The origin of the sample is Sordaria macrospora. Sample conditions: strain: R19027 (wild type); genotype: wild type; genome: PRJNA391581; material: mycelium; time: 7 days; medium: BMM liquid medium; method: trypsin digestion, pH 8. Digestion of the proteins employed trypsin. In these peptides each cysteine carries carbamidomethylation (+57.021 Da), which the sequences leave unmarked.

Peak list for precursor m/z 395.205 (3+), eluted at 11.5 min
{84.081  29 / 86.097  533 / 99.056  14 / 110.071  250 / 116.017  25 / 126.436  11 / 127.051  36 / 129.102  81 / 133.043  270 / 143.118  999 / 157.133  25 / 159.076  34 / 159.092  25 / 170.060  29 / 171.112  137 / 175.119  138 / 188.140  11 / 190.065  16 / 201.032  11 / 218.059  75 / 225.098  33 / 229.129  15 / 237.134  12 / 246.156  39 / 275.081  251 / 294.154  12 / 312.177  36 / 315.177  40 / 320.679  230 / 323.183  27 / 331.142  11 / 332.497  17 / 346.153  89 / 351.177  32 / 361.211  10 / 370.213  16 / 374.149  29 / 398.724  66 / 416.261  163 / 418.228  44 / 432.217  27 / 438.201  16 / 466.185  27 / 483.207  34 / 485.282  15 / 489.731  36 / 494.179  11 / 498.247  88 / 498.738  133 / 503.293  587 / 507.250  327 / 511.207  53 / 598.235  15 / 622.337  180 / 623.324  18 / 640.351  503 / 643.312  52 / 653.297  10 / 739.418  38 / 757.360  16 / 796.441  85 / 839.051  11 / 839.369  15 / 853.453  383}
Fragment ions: 175.119 [y1], 246.156 [y2], 416.261 [y4], 503.293 [y5], 640.351 [y6], 320.679 [y6^2], 739.418 [y7], 370.213 [y7^2], 796.441 [y8], 398.724 [y8^2], 507.250 [y10^2], 171.112 [b2], 331.142 [b3], 229.129 [y2-17], 485.282 [y5-18], 622.337 [y6-18], 623.324 [y6-17], 361.211 [y7-18^2], 418.228 [y9-18^2], 498.247 [y10-18^2], 498.738 [y10-17^2], 143.118 [a2], 190.065 [internal-CG-28], 218.059 [internal-CG], 225.098 [internal-HS], 237.134 [internal-VH], 275.081 [internal-CGG], 294.154 [internal-GVH], 351.177 [internal-GGVH], 374.149 [internal-CGGV], 86.097 [immonium L/I], 110.071 [immonium H], 133.043 [immonium C(cam)]
Putative IDs:
- GLCGGVHSGLAR (99%)
Mods: only the fixed ones | Elemental formula: C48H82N18O15S | Monoisotopic mass: 1182.5928 Da | Organism: Sordaria macrospora | Neutral mass: 1182.593 Da